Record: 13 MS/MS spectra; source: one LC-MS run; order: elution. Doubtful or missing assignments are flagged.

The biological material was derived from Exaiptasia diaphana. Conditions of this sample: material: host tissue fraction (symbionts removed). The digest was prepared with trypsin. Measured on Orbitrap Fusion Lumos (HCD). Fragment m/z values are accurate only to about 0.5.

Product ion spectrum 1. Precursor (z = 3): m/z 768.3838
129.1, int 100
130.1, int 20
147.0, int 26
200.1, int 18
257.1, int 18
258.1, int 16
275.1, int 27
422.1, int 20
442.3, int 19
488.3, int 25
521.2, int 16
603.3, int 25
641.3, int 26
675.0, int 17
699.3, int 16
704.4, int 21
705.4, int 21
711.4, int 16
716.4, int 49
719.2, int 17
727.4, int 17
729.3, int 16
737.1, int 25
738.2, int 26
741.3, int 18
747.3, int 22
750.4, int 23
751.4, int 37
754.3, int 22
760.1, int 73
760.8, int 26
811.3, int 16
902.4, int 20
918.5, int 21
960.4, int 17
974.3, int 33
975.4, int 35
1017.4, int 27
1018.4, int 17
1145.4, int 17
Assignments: y1 (147.0), y2 (275.1), y4 (488.3), y5 (603.3), y6 (716.4), y7 (902.4), y8 (1017.4), y9 (1145.4), y11^2 (711.4), b2 (200.1), b6 (641.3), b7 (754.3), y1-H2O (129.1), y2-H2O (257.1), y6-NH3 (699.3), y8 M+1 (1018.4)
Sequence: AKQNQALQEM[Oxidation]QDE[Carbamidomethyl]LDNVKK
Assignment confidence: uncertain
Other contenders: AKQNQALQEM[Oxidation]QD[Carbamidomethyl]ELDNVKK (outside chance); AKQNQALQE[Carbamidomethyl]M[Oxidation]QDELDNVKK (outside chance)

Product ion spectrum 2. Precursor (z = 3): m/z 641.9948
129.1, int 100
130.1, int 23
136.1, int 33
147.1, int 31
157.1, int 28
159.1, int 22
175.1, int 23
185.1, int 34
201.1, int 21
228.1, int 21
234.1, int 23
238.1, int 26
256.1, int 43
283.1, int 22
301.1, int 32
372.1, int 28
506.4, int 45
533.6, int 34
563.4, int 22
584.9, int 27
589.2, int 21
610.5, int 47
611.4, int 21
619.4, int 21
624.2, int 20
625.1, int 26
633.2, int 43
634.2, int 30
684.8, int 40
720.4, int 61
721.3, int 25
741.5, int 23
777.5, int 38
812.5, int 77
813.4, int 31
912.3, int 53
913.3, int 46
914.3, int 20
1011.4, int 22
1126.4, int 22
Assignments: y1 (147.1), y2 (234.1), y8 (912.3), y9 (1011.4), y9^2 (506.4), y10 (1126.4), y12^2 (684.8), y13^2 (720.4), y15^2 (812.5), y16^3 (584.9), b2 (301.1), b3 (372.1), y1-H2O (129.1), y11-H2O^2 (619.4), b2-H2O (283.1), imm. Y (136.1)
Sequence: D[Carbamidomethyl]KAIALEDVGDKNTYSK
Assignment confidence: uncertain
Other contenders: [Carbamidomethyl]-DKAIALEDVGDKNTYSK (outside chance); DK[Carbamidomethyl]AIALEDVGDKNTYSK (outside chance)

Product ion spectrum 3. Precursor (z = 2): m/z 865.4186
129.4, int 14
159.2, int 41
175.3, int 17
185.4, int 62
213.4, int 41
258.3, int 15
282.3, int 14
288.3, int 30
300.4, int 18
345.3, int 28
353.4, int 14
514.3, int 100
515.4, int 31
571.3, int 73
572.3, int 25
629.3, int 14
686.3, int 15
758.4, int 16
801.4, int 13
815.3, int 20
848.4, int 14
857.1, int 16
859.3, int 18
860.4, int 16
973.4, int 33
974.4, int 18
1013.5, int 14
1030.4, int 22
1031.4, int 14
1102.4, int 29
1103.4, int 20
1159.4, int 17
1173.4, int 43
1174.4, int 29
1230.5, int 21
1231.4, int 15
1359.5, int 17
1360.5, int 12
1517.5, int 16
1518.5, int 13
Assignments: nothing assigned
Sequence: no reliable match

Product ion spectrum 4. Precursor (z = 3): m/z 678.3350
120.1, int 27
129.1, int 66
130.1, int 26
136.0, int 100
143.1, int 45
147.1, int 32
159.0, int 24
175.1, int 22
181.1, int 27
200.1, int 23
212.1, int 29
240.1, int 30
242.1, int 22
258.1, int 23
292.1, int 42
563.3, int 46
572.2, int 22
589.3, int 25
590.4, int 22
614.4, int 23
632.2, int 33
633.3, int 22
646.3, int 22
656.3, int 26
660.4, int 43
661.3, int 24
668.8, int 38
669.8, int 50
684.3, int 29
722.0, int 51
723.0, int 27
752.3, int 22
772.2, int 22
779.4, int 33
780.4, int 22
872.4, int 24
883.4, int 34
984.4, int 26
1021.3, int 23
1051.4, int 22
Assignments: y1 (147.1), y5 (589.3), y9 (1051.4), b5 (684.3), b7 (883.4), y2-H2O (258.1), y5-NH3 (572.2), a5 (656.3)
Sequence: VRELE[Carbamidomethyl]AQVDAM[Oxidation]EAELEK
Assignment confidence: outside chance
Other contenders: VRE[Carbamidomethyl]LEAQVDAM[Oxidation]EAELEK (outside chance); [Carbamidomethyl]-VRELEAQVDAM[Oxidation]EAELEK (outside chance)

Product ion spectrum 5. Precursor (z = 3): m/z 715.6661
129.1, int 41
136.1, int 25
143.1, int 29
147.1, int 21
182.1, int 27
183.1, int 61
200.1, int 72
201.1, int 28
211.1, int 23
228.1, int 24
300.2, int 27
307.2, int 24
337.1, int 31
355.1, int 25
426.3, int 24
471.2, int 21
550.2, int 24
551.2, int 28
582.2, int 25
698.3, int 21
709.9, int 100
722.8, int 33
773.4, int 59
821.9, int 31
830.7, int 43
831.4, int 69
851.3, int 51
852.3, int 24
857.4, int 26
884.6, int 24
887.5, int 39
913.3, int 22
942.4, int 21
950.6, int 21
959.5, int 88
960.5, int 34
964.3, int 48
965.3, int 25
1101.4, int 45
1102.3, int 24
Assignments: y1 (147.1), y2 (307.2), y4 (550.2), y6 (851.3), y6^2 (426.3), y7 (964.3), y8 (1101.4), y8^2 (551.2), y11^2 (722.8), y12^2 (773.4), y13^2 (830.7), y14^2 (887.5), y16^2 (959.5), b2 (228.1), b3^2 (143.1), y1-H2O (129.1), y16-H2O^2 (950.6), b4-NH3 (355.1), b9-H2O (913.3), a2 (200.1), b2-NH3 or y3^2 (211.1), b6-H2O or b11-H2O^2 (582.2), parent-H2O^3 (709.9), y6 M+1 (852.3), y7 M+1 (965.3), y8 M+1 (1102.3)
Sequence: QVGSLDTTELHLE[Carbamidomethyl]DENC[Carbamidomethyl]K
Assignment confidence: outside chance
Other contenders: QVGSLDTTELHLED[Carbamidomethyl]ENC[Carbamidomethyl]K (outside chance); QVGSLDTTELHLEDE[Carbamidomethyl]NC[Carbamidomethyl]K (outside chance)

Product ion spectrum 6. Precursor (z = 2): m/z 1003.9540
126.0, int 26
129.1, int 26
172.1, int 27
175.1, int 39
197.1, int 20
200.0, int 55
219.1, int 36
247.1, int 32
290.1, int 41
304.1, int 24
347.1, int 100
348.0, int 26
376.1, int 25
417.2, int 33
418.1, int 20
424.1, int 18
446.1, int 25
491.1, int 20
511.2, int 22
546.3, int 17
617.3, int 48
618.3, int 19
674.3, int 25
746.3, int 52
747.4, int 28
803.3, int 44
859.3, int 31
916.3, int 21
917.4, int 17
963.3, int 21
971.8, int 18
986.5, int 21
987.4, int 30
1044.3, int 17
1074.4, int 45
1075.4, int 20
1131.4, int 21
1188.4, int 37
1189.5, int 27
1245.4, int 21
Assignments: y1 (175.1), y2 (304.1), y3 (417.2), y4 (546.3), y5 (617.3), y6 (746.3), y7 (859.3), y8 (987.4), y9 (1074.4), y10 (1188.4), b1 (129.1), b2 (200.0), b3 (347.1), b4 (446.1), b8-NH3 (916.3), b10-NH3 (1131.4), a2 (172.1), y5 M+1 (618.3), y6 M+1 (747.4), y9 M+1 (1075.4), y10 M+1 (1189.5)
Sequence: [Carbamidomethyl]-AAM[Oxidation]VEDENSQLEAEIER
Assignment confidence: probable
Other contenders: none
Protein's organism: Exaiptasia diaphana

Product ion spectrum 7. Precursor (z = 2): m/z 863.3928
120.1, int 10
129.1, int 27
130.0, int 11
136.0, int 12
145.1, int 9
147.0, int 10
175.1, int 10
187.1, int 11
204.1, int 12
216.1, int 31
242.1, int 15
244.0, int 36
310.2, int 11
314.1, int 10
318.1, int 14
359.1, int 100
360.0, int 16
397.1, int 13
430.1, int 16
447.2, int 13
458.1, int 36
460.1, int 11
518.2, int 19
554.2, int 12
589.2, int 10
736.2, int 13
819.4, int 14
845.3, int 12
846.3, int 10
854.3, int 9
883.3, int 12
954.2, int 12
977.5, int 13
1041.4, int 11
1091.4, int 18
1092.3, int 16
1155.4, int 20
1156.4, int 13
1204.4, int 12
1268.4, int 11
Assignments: y1 (147.0), y2 (204.1), y3 (318.1), y4 (447.2), y5 (518.2), y6 (589.2), y7 (736.2), y8 (883.3), y9 (954.2), y10 (1041.4), y11 (1155.4), y12 (1268.4), b2 (244.0), b3 (359.1), b4 (458.1), y1-H2O (129.1), y2-NH3 (187.1), b5-NH3 (554.2), a1 (145.1), a2 (216.1), a4 or y4-NH3 (430.1), parent-H2O^2 (854.3), imm. F (120.1), b3 M+1 (360.0), y11 M+1 (1156.4)
Sequence: [Carbamidomethyl]-DADVINSAM[Oxidation]FAAENGK
Assignment confidence: uncertain
Other contenders: D[Carbamidomethyl]ADVINSAM[Oxidation]FAAENGK (outside chance); DAD[Carbamidomethyl]VINSAM[Oxidation]FAAENGK (outside chance)

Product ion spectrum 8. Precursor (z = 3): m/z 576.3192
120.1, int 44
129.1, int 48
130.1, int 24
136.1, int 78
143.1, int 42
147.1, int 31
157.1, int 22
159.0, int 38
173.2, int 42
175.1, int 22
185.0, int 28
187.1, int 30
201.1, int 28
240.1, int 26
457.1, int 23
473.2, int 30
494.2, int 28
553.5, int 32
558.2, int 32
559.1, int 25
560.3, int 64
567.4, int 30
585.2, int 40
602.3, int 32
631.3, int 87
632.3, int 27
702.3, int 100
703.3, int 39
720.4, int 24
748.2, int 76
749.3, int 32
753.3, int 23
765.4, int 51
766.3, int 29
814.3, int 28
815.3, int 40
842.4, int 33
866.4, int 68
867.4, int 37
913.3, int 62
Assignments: y1 (147.1), y3^2 (187.1), y5 (602.3), y6 (765.4), y7 (866.4), b5 (585.2), b6 (748.2), a6 (720.4), b8-NH3^2 or b8-H2O^2 (473.2), imm. Y (136.1), b6 M+1 (749.3), y6 M+1 (766.3), y7 M+1 (867.4)
Sequence: [Carbamidomethyl]-KGNIDYITYTQILK
Assignment confidence: uncertain
Other contenders: KGNID[Carbamidomethyl]YITYTQILK (outside chance)

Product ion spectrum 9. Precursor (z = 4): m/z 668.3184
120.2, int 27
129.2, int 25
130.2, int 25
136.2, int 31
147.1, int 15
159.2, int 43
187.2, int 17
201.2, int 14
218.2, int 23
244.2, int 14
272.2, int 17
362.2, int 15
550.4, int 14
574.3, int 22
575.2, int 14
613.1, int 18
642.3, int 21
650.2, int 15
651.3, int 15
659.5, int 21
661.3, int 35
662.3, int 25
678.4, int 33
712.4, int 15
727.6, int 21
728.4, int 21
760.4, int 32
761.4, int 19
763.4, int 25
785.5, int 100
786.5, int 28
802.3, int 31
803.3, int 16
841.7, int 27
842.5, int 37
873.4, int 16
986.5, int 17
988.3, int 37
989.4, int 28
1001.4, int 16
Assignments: y1 (147.1), y2 (218.2), y6 (712.4), y12^2 (678.4), y14^2 (785.5), b4 (574.3), b6 (802.3), b7 (988.3), imm. Y (136.2), imm. W (159.2), b6 M+1 (803.3), b7 M+1 (989.4)
Sequence: C[Carbamidomethyl]KE[Carbamidomethyl]VIDWLDVNQSADKSEYDAK
Assignment confidence: outside chance
Other contenders: [Carbamidomethyl]-C[Carbamidomethyl]KEVIDWLDVNQSADKSEYDAK (outside chance)

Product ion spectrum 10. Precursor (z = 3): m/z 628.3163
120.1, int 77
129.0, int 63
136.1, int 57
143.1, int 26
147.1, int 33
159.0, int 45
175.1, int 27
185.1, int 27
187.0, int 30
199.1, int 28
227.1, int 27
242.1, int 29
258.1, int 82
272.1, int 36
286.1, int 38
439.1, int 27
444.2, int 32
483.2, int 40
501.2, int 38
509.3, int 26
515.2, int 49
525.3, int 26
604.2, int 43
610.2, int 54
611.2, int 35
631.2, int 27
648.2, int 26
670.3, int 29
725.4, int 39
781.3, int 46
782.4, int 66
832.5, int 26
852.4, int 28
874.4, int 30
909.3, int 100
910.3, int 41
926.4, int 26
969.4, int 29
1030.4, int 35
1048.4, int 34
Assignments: y1 (147.1), y4 (509.3), y5 (610.2), y7 (781.3), y8 (852.4), y9 (909.3), b2 (286.1), b4 (501.2), b5 (648.2), y1-H2O (129.0), b4-H2O (483.2), b5-NH3 (631.2), a2 (258.1), imm. F (120.1), imm. Y (136.1), y9 M+1 (910.3)
Sequence: [Carbamidomethyl]-DINTFINVGAGNTAYQK
Assignment confidence: uncertain
Other contenders: D[Carbamidomethyl]INTFINVGAGNTAYQK (outside chance)

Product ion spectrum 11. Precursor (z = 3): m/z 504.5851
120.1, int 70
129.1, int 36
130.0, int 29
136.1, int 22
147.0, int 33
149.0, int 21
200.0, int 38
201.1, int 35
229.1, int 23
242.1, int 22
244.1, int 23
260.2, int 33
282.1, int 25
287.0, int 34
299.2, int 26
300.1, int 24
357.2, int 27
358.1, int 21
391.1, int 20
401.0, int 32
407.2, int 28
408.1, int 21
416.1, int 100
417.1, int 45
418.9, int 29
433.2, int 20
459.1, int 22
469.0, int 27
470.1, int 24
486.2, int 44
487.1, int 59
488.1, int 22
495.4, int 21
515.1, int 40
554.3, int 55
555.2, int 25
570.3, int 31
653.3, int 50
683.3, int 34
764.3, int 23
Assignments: y1 (147.0), y2 (260.2), y3 (407.2), y4 (554.3), y5 (653.3), y6^2 (391.1), b2 (287.0), b3 (416.1), b4 (515.1), b11^2 (683.3), y1-H2O (129.1), y2-H2O (242.1), b6-H2O^2 (357.2), imm. F (120.1), y4 M+1 (555.2)
Sequence: [Carbamidomethyl]-DNEVESQVFFLK
Assignment confidence: favoured
Other contenders: none

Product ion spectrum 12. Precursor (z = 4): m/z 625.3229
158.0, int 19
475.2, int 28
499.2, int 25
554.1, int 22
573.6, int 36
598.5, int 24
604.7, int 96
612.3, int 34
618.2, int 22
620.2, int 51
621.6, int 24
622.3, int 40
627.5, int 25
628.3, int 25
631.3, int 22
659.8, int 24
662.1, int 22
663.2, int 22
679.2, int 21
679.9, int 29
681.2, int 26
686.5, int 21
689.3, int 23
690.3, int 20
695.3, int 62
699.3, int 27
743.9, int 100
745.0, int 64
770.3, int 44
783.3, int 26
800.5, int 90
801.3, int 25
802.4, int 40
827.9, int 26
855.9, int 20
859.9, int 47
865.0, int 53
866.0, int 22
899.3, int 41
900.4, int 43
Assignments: y5 (618.2), y10^2 (622.3), y11^2 (679.2), y12^2 (743.9), y13^2 (800.5), y14^2 (865.0), y15^2 (900.4), b4 (499.2), b5 (612.3), b6 (699.3), b7 (770.3), b8 (899.3), y1-NH3 (158.0), y14-H2O^2 (855.9), b6-H2O (681.2)
Sequence: RVGE[Carbamidomethyl]LSAELEDLRNQLEQADR
Assignment confidence: outside chance
Other contenders: [Carbamidomethyl]-RVGELSAELEDLRNQLEQADR (outside chance)

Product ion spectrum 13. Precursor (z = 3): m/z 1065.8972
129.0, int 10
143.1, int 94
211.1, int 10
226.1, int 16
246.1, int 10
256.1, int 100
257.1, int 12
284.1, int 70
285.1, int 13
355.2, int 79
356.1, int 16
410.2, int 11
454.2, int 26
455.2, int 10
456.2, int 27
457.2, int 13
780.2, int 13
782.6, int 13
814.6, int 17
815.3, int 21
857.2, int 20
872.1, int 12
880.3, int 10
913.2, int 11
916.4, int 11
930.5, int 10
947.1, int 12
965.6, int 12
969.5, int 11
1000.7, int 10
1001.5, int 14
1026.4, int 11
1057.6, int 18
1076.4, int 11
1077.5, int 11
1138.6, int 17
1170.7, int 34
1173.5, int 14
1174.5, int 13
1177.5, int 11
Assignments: y2 (246.1), y4 (456.2), y8 (916.4), y10 (1173.5), y14^2 (815.3), y17^2 (965.6), y19^2 (1057.6), b2 (284.1), b3 (355.2), b4 (454.2), b7 (857.2), b19^2 (1076.4), y1-H2O (129.0), b10-H2O (1177.5), a1 (143.1), a2 (256.1), b3 M+1 (356.1), b4 M+1 (455.2)
Sequence: [Carbamidomethyl]-ILAVENC[Carbamidomethyl]PQIASTLPNEDKESLLM[Oxidation]PIVK
Assignment confidence: uncertain
Other contenders: none